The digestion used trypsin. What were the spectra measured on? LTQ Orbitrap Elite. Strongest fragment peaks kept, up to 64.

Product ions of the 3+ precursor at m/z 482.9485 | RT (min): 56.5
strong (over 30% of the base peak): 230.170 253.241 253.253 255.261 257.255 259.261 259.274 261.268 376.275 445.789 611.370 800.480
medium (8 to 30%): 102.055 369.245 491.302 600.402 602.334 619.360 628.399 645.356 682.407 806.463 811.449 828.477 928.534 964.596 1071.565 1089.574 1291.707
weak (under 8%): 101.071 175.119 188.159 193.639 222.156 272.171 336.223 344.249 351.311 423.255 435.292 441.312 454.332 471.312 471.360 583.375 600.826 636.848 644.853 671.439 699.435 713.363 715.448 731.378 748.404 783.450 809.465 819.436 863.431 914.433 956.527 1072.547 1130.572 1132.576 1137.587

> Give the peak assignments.
whole tag: 230.170
b3-NH3: 611.370
y1: 376.275
a5: 800.480
b3: 628.399
y2: 491.302
b7: 1071.565
a3: 600.402
b4-NH3: 682.407
b5: 828.477
y3-NH3: 602.334
y3: 619.360
imm E: 102.055
b5-NH3: 811.449
b6: 956.527
a2: 471.360
b1^2+: 193.639
imm Q: 101.071
y5: 819.436
y4: 748.404
y4-NH3: 731.378
a4: 671.439
b4: 699.435

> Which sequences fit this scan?
(tmt)-RLEAEQDK(tmt) (firm)